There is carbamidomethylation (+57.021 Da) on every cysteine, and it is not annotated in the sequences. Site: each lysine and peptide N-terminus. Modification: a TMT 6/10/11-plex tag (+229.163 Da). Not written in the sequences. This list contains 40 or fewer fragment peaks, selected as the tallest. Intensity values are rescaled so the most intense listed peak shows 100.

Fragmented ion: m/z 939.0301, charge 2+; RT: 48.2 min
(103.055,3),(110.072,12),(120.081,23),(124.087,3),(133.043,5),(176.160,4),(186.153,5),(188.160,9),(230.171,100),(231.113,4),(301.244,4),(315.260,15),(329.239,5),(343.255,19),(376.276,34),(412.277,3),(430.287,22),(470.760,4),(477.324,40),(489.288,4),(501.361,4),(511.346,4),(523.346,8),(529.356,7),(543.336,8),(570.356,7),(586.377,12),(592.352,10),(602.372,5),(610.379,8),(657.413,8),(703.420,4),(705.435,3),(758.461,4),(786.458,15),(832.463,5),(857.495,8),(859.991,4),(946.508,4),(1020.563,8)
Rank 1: ISVGAEAPSMIDTK (99%)
Monoisotopic mass: 1876.0381 Da
Backbone bonds with an ion: 11 of 13
Protein's organism: Mus musculus
Neutral mass: 1876.046 Da
Order not shown by the fragments: P8-M10
Interpreted peaks:
* 230.17 = whole tag
* 315.26 = a1
* 343.26 = b1
* 376.28 = y1
* 412.28 = b2-H2O
* 430.29 = b2
* 477.32 = y2
* 501.36 = a3
* 511.35 = b3-H2O
* 529.36 = b3
* 586.38 = b4
* 592.35 = y3
* 657.41 = b5
* 705.44 = y4
* 758.46 = a6
* 786.46 = b6
* 857.50 = b7
* 1020.56 = y7

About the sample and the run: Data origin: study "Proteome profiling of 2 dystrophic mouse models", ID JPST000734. Taxonomy: Mus musculus. Sample conditions: strain: C57BL/6 background; material: tibialis anterior muscle; health: mixed: healthy and Duchenne muscular dystrophy models; multiplexed genotypes: wild type, mdx, mdx52 (3 mice each); fraction: IEF fraction 43. Digestion: trypsin. Note that the data were acquired on Q Exactive with HCD fragmentation.